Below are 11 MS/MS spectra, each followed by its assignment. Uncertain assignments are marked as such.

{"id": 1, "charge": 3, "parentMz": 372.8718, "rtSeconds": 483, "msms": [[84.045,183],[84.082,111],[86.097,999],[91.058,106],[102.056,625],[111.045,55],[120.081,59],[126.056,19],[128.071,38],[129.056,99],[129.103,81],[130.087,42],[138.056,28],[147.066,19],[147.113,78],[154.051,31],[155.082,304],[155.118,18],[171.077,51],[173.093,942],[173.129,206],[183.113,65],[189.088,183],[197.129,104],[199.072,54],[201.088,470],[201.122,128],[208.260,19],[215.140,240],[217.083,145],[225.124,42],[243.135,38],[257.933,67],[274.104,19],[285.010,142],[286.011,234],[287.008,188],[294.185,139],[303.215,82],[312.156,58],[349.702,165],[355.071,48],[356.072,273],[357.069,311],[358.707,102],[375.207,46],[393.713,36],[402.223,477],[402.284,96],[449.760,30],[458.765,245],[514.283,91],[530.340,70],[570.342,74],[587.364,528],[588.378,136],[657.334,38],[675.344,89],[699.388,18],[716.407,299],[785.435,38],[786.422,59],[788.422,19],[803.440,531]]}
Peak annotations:
m/z 86.10: imm. L/I
m/z 173.09: a2
m/z 102.06: a1
m/z 803.44: y7
m/z 402.22: y7 2+
m/z 201.09: b2
m/z 716.41: y6
m/z 458.77: y8 2+
m/z 173.13: internal LS-CO
m/z 84.05: imm. E-H2O
m/z 189.09: internal ST
m/z 349.70: y6-H2O 2+
m/z 201.12: internal LS
m/z 358.71: y6 2+
m/z 183.11: internal LS-H2O
m/z 171.08: internal ST-H2O
m/z 785.44: y7-H2O
m/z 393.71: y7-NH3 2+
m/z 449.76: y8-H2O 2+
Top candidate: EALSTAQLQR
Conf.: 55%

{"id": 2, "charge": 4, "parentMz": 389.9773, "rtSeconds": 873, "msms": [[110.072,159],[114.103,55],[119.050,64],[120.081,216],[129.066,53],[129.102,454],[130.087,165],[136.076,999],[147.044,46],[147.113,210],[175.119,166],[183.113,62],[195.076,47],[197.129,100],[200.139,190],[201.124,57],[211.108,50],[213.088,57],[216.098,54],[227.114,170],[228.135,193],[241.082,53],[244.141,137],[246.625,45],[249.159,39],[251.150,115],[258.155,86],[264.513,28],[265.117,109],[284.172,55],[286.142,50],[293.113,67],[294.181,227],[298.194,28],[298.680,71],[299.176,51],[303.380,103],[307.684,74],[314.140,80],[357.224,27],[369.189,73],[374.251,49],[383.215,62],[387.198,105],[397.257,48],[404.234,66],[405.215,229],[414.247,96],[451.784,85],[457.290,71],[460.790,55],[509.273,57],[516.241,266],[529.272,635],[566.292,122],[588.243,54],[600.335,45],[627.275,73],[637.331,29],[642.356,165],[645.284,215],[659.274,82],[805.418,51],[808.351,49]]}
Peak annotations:
m/z 129.10: y1-H2O
m/z 405.22: y3-NH3
m/z 294.18: y2
m/z 120.08: imm. F
m/z 147.11: y1
m/z 228.14: b2
m/z 200.14: a2
m/z 130.09: y1-NH3
m/z 566.29: y5
m/z 451.78: b8-H2O 2+
m/z 509.27: y4
m/z 460.79: b8 2+
m/z 216.10: internal AGS
m/z 211.11: b2-NH3
m/z 246.63: y4-NH3 2+
m/z 600.34: y11-NH3 2+
m/z 637.33: y6
Top candidate: INLKRPPTAGSQFK
Conf.: 90%
Monoisotopic mass: 1555.8835 Da

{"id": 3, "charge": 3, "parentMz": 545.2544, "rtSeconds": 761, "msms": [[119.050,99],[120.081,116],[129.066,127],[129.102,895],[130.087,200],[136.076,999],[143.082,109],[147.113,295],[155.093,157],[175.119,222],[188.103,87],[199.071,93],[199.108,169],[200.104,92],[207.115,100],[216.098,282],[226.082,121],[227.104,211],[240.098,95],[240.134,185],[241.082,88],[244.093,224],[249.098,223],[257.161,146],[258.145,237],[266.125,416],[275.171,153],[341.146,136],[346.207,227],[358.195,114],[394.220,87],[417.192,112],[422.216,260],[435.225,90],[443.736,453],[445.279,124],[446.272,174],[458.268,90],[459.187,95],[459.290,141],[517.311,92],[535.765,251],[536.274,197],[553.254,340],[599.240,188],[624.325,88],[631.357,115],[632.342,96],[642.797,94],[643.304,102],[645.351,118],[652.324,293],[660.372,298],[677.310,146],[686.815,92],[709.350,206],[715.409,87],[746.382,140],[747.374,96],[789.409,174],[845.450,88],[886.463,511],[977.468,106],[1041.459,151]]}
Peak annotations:
m/z 129.10: y1-H2O
m/z 886.46: y8
m/z 443.74: y8 2+
m/z 660.37: y6
m/z 147.11: y1
m/z 652.32: y12 2+
m/z 216.10: b2
m/z 258.15: y2-NH3
m/z 346.21: y3
m/z 130.09: y1-NH3
m/z 599.24: b6-H2O
m/z 789.41: y7
m/z 275.17: y2
m/z 257.16: y2-H2O
m/z 341.15: internal PEN
m/z 445.28: y4
m/z 459.19: b4
m/z 199.07: b2-NH3
m/z 435.23: y8-NH3 2+
m/z 188.10: a2
Top candidate: NTDQASMPENTVAQK
Conf.: 99%
Monoisotopic mass: 1632.7413 Da

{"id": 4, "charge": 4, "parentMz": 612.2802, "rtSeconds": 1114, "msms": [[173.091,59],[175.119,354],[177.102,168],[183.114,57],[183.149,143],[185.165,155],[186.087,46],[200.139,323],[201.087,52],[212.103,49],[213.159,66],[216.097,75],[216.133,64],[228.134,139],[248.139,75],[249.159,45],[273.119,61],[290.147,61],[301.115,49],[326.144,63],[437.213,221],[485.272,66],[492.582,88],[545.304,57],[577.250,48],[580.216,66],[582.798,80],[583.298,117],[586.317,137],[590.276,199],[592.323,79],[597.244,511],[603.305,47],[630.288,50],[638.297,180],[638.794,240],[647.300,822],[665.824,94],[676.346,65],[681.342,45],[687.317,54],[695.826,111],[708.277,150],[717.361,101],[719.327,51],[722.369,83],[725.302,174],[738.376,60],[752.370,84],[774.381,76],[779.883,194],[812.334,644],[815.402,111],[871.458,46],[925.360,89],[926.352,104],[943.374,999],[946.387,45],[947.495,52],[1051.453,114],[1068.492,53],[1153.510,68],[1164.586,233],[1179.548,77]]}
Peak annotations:
m/z 943.37: y7
m/z 647.30: b11 2+
m/z 812.33: y6
m/z 597.24: y4
m/z 175.12: y1
m/z 200.14: a2
m/z 638.79: b11-H2O 2+ isotope
m/z 437.21: y3
m/z 590.28: b10 2+
m/z 638.30: b11-H2O 2+
m/z 725.30: y5
m/z 708.28: y5-NH3
m/z 228.13: b2
m/z 586.32: b5
m/z 1051.45: b9
m/z 695.83: b12 2+
m/z 926.35: y7-NH3
m/z 717.36: b6
m/z 925.36: y7-H2O
m/z 752.37: b13 2+
m/z 1179.55: b10
m/z 216.10: internal SQ
m/z 1153.51: y9
m/z 580.22: y4-NH3
m/z 485.27: b4
m/z 216.13: internal SK
m/z 273.12: y2-NH3
m/z 290.15: y2
m/z 687.32: b12-NH3 2+
m/z 212.10: internal NP
Top candidate: NLKETMC(cam)SSKNPIMSQC(cam)FDR
Conf.: 99%
Monoisotopic mass: 2445.0909 Da

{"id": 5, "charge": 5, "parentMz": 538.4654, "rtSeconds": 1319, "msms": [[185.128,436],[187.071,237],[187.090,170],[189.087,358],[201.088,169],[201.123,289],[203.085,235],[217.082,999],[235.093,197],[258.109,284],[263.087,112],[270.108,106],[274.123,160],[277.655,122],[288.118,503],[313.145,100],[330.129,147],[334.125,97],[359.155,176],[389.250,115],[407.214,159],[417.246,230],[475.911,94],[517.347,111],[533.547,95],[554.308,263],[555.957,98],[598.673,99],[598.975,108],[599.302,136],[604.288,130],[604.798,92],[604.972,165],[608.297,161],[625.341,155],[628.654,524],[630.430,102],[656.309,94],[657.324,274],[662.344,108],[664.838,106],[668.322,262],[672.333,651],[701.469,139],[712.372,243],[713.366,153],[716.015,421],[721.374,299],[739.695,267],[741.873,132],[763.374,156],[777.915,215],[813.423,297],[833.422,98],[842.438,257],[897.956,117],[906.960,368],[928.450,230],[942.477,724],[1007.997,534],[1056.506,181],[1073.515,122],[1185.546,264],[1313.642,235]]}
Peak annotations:
m/z 217.08: internal TD
m/z 942.48: y16 2+
m/z 672.33: y17 3+
m/z 1008.00: y17 2+
m/z 628.65: y16 3+
m/z 288.12: internal TDA
m/z 185.13: b2
m/z 716.02: y18 3+
m/z 906.96: y15 2+
m/z 189.09: internal TS
m/z 721.37: y12 2+
m/z 813.42: y7
m/z 258.11: internal EQ
m/z 657.32: y11 2+
m/z 739.70: y19 3+
m/z 1185.55: y10
m/z 554.31: y4
m/z 842.44: y14 2+
m/z 712.37: y6
m/z 187.07: internal DA
m/z 203.09: internal AM
m/z 1313.64: y11
m/z 928.45: y8
m/z 417.25: y3
m/z 777.92: y13 2+
m/z 235.09: internal MM-CO
m/z 1056.51: y9
m/z 359.16: internal TDAA
m/z 201.09: internal AE
m/z 604.97: y15 3+
m/z 274.12: internal AAM
m/z 407.21: y7 2+
m/z 763.37: y20 3+
m/z 625.34: y5
m/z 330.13: internal AEE
m/z 277.66: y4 2+
m/z 1073.52: y18 2+
m/z 897.96: y15-H2O 2+
m/z 263.09: internal MM
m/z 270.11: internal TDA-H2O
m/z 833.42: y14-H2O 2+
m/z 334.13: internal AMM
m/z 656.31: b7-H2O
Top candidate: AITDAAMMAEELKKEQDTSAHLER
Conf.: 99%
Monoisotopic mass: 2687.2895 Da

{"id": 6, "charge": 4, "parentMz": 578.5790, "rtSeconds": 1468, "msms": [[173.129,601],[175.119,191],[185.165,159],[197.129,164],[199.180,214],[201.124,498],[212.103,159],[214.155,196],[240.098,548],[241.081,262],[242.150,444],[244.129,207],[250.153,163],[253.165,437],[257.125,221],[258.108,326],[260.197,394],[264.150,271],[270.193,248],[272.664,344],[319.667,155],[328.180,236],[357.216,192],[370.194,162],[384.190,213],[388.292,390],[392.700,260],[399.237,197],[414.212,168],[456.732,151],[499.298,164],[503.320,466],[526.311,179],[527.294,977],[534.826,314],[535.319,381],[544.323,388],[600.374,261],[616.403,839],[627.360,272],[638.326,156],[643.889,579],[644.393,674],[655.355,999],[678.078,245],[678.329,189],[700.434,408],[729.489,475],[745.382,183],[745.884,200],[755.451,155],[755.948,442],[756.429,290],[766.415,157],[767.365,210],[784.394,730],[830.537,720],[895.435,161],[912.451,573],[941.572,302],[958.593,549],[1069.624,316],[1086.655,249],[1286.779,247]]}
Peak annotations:
m/z 655.36: b5
m/z 527.29: b4
m/z 616.40: y5
m/z 784.39: b6
m/z 830.54: y7
m/z 644.39: y11 2+ isotope
m/z 173.13: internal LS-CO
m/z 643.89: y11 2+
m/z 912.45: b7
m/z 958.59: y8
m/z 240.10: internal EQ-H2O
m/z 201.12: internal LS
m/z 729.49: y6
m/z 503.32: y4
m/z 242.15: internal QL
m/z 755.95: y13-NH3 2+
m/z 253.17: b2-NH3
m/z 700.43: y12 2+
m/z 260.20: y2
m/z 388.29: y3
m/z 535.32: y9-NH3 2+
m/z 258.11: internal EQ
m/z 1069.62: y9-NH3
m/z 534.83: y9-H2O 2+
m/z 941.57: y8-NH3
m/z 627.36: a5
m/z 264.15: b4 2+
m/z 600.37: y10 2+
m/z 392.70: b6 2+
m/z 1086.66: y9
m/z 270.19: b2
m/z 1286.78: y11
m/z 328.18: b5 2+
m/z 257.13: internal QQ
m/z 384.19: b6-NH3 2+
m/z 767.37: b6-NH3
m/z 244.13: internal DK
m/z 399.24: b3
m/z 214.16: internal QL-CO
m/z 357.22: internal IDK
m/z 414.21: internal REQ
m/z 499.30: a4
m/z 895.44: b7-NH3
m/z 638.33: b5-NH3
m/z 755.45: y13-H2O 2+
m/z 319.67: b5-NH3 2+
m/z 456.73: b7 2+
Top candidate: IREQQEQLSLQQTIIDKLK
Conf.: 99%
Monoisotopic mass: 2310.2907 Da

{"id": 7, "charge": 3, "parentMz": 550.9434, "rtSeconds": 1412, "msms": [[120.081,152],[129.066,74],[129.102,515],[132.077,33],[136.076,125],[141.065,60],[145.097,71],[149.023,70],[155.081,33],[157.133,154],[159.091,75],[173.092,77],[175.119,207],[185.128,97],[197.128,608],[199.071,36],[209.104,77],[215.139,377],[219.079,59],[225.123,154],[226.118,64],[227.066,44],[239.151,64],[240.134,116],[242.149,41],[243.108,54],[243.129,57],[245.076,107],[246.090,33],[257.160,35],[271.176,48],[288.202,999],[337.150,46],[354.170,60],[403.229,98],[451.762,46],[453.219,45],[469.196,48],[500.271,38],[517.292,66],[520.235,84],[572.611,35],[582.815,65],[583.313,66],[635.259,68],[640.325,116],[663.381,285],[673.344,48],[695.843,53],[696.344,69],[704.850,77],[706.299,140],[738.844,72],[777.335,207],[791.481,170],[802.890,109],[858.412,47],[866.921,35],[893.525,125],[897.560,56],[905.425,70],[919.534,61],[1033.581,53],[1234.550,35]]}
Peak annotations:
m/z 288.20: y2
m/z 215.14: a2
m/z 663.38: y5
m/z 175.12: y1
m/z 791.48: y6
m/z 225.12: b2-H2O
m/z 120.08: imm. F
m/z 640.33: y10 2+
m/z 245.08: internal ED
m/z 403.23: y3
m/z 704.85: y11 2+
m/z 696.34: y11-H2O 2+ isotope
m/z 517.29: y8 2+
m/z 583.31: y9 2+ isotope
m/z 582.82: y9 2+
m/z 919.53: y7
m/z 243.11: internal NQ
m/z 695.84: y11-H2O 2+
m/z 1033.58: y8
m/z 271.18: y2-NH3
m/z 469.20: b4-H2O
m/z 451.76: y7-NH3 2+
m/z 227.07: internal ED-H2O
m/z 257.16: internal QK
m/z 246.09: internal MN
Top candidate: ELEDMNQKLFDLR
Conf.: 99%
Monoisotopic mass: 1649.8083 Da

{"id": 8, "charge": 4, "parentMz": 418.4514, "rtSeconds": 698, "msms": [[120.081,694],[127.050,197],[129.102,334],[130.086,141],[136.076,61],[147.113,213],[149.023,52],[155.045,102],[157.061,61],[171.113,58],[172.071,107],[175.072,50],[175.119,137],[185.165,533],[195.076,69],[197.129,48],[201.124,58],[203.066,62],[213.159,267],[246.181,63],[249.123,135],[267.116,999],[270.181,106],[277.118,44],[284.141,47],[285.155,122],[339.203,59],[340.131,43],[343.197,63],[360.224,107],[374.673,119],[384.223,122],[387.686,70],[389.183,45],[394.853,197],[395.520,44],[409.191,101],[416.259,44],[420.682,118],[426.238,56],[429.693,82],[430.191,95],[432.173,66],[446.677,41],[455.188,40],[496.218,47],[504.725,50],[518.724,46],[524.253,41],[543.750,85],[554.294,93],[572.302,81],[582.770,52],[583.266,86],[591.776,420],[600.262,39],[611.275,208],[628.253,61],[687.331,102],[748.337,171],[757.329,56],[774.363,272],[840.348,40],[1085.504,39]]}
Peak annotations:
m/z 591.78: b11 2+
m/z 129.10: y1-H2O
m/z 147.11: y1
m/z 611.28: b6-NH3
m/z 130.09: y1-NH3
m/z 583.27: b11-NH3 2+
m/z 582.77: b11-H2O 2+
Top candidate: KEASDPQPEEADGGLK
Conf.: 60%

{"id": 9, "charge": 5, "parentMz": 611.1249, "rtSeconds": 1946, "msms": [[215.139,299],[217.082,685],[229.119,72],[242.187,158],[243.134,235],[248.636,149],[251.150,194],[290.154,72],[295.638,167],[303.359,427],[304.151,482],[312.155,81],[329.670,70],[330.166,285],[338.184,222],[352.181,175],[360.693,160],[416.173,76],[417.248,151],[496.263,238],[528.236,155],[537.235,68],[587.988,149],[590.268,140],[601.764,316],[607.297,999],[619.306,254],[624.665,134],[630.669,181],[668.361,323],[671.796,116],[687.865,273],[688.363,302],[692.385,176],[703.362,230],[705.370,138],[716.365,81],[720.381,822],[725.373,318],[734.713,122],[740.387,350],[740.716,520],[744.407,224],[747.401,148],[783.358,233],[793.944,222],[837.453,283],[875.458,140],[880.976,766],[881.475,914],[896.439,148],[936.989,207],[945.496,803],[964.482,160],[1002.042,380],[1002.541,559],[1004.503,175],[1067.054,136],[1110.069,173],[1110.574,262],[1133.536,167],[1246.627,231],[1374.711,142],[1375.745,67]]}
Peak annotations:
m/z 607.30: b5
m/z 881.48: y15 2+ isotope
m/z 720.38: b6
m/z 945.50: y16 2+
m/z 880.98: y15 2+
m/z 217.08: internal SE
m/z 1002.54: y17 2+ isotope
m/z 740.72: y19 3+ isotope
m/z 304.15: b5 2+
m/z 1002.04: y17 2+
m/z 740.39: y19 3+
m/z 668.36: y17 3+
m/z 688.36: y11 2+ isotope
m/z 215.14: internal EL-CO
m/z 330.17: internal ISE
m/z 837.45: y14 2+
m/z 687.87: y11 2+
m/z 1110.57: y19 2+ isotope
m/z 619.31: y5
m/z 243.13: internal EL
m/z 1246.63: y10
m/z 703.36: b6-NH3
m/z 744.41: y12 2+
m/z 793.94: y13 2+
m/z 936.99: y16-NH3 2+
m/z 251.15: b2
m/z 630.67: y16 3+
m/z 692.39: a6
m/z 352.18: b6-NH3 2+
m/z 1004.50: y8
m/z 1110.07: y19 2+
m/z 1133.54: y9
m/z 295.64: b5-NH3 2+
m/z 360.69: b6 2+
m/z 242.19: internal IK
m/z 417.25: y3
m/z 747.40: y6
m/z 1374.71: y11
m/z 590.27: b5-NH3
m/z 875.46: y7
m/z 312.16: internal ISE-H2O
m/z 229.12: internal DL
Top candidate: LHNNQLISELESSVIKLEEQKSDLER
Conf.: 99%
Monoisotopic mass: 3050.5884 Da

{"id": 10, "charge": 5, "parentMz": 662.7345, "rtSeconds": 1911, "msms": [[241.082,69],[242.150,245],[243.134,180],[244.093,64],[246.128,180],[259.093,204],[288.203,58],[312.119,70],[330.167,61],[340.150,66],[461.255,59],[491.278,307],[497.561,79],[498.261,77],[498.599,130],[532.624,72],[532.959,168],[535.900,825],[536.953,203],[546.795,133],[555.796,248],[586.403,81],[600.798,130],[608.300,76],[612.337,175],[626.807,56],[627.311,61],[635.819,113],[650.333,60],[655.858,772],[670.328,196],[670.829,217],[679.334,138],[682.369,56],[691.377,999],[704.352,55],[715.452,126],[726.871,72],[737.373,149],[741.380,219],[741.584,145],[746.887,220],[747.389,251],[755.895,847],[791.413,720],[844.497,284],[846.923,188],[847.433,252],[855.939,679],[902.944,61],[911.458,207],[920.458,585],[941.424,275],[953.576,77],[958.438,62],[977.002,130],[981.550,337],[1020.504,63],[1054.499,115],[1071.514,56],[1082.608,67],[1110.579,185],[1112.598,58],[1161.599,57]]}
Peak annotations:
m/z 691.38: y12 2+
m/z 755.90: y13 2+
m/z 655.86: y11 2+
m/z 791.41: y14 2+
m/z 855.94: y15 2+
m/z 920.46: y16 2+
m/z 981.55: y8
m/z 491.28: y8 2+
m/z 844.50: y7
m/z 847.43: y15-NH3 2+
m/z 747.39: y13-NH3 2+
m/z 555.80: y9 2+
m/z 242.15: internal LQ
m/z 746.89: y13-H2O 2+
m/z 911.46: y16-H2O 2+
m/z 259.09: internal EE
m/z 846.92: y15-H2O 2+
m/z 1110.58: y9
m/z 243.13: internal LE
m/z 612.34: y10 2+
m/z 546.80: y9-H2O 2+
m/z 977.00: y17 2+
m/z 715.45: y6
m/z 586.40: y5
m/z 241.08: internal EE-H2O
m/z 330.17: internal SLE
m/z 461.26: y12 3+
m/z 288.20: y2
m/z 1071.51: b9
m/z 682.37: y12-H2O 2+
m/z 704.35: y19 3+
Top candidate: (pyro)-QLEAEKM(ox)ELQSALEEAEASLEHEEGKILR
Conf.: 90%
Monoisotopic mass: 3308.6082 Da

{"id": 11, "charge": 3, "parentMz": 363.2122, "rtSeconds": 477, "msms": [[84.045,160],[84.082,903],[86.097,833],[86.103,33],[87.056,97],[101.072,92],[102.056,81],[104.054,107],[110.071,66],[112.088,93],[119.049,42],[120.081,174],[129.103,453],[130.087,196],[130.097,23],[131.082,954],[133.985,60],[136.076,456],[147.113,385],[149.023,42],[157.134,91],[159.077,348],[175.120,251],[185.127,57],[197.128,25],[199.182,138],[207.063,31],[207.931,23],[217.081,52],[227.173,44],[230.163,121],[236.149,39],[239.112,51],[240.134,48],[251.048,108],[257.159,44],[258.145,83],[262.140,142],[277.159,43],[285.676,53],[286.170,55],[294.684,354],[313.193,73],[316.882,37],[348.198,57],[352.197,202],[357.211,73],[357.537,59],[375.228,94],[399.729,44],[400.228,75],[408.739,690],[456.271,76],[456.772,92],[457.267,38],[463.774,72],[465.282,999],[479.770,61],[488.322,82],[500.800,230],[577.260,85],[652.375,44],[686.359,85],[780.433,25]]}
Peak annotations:
m/z 465.28: y7 2+
m/z 131.08: a2
m/z 84.08: imm. K-NH3
m/z 86.10: imm. L/I
m/z 408.74: y6 2+
m/z 294.68: y4 2+
m/z 159.08: b2
m/z 175.12: y1
m/z 500.80: y8 2+
m/z 352.20: y5 2+
m/z 84.05: imm. E-H2O
m/z 230.16: y3 2+
m/z 112.09: imm. R-NH3
m/z 456.77: y7-NH3 2+
m/z 157.13: internal AL-CO
m/z 686.36: y5-NH3
m/z 258.15: internal EK
m/z 102.06: imm. E
m/z 400.23: y6-NH3 2+
m/z 357.21: precursor-H2O 3+
m/z 357.54: precursor-NH3 3+
m/z 185.13: internal AL
m/z 286.17: y4-NH3 2+
m/z 285.68: y4-H2O 2+
m/z 240.13: internal EK-H2O
Top candidate: SALLDEKRR
Conf.: 99%
Monoisotopic mass: 1086.6146 Da

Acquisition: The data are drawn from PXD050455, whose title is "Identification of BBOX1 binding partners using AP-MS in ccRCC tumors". Sample origin: Homo sapiens. Sample details: material: cell-derived xenograft tumor; extract: HA-agarose immunoprecipitate, tryptic digest. enzyme=trypsin. Precursors were fragmented using HCD; instrument: Q Exactive HF.